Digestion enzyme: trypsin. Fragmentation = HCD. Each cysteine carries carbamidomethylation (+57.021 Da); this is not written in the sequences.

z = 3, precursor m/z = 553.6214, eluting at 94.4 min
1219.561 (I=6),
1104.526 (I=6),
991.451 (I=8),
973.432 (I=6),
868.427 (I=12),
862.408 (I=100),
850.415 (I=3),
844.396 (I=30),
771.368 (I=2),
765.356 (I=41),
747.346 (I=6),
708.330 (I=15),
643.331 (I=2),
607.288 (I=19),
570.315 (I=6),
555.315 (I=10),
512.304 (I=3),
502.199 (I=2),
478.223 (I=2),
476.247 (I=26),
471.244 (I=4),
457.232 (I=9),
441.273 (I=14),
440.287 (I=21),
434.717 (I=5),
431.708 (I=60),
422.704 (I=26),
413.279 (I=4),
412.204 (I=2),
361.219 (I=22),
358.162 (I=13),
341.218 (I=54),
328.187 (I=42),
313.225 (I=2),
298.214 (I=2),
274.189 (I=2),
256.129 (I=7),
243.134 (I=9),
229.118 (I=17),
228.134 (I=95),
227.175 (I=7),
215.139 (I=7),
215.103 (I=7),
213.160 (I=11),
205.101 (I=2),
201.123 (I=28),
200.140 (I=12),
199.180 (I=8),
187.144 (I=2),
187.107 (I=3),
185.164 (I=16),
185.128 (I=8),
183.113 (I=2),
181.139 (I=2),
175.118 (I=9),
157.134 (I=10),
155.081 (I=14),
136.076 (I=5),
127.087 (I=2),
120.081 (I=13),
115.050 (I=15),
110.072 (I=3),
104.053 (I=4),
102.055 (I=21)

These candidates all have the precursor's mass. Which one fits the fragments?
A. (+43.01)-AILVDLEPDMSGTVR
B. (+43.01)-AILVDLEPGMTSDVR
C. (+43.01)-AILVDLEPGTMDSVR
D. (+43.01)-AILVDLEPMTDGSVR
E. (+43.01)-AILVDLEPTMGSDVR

Choice C, (+43.01)-AILVDLEPGTMDSVR. b and y ions with a match: 13 for A, 15 for B, 17 for C, 14 for D and 14 for E.

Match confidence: 99%
Annotated peaks: y_1 at 175.118, y_2 at 274.189, y_3 at 361.219, y_4 at 476.247, y_5 at 607.288, y_6 at 708.330, y_7 at 765.356, y_8 at 862.408, y_8^2 at 431.708, y_9 at 991.451, y_10 at 1104.526, y_11 at 1219.561, b_1 at 115.050, b_2 at 228.134, b_3 at 341.218, b_4 at 440.287, b_5 at 555.315, y_7-H2O at 747.346, y_8-H2O at 844.396, y_8-H2O^2 at 422.704, y_9-H2O at 973.432, a_2 at 200.140, a_3 at 313.225, PG-CO internal at 127.087, PG internal at 155.081, LV-CO internal at 185.164, SV internal at 187.107, IL-CO internal at 199.180, DL-CO internal at 201.123, LV internal at 213.160, VD internal at 215.103, LE-CO internal at 215.139, IL internal at 227.175, DL internal at 229.118, LE internal at 243.134, PGT internal at 256.129, LVD internal at 328.187, DLE internal at 358.162, ILVD internal at 441.273, VDLE internal at 457.232, PGTMD internal at 502.199, immonium E at 102.055, immonium M at 104.053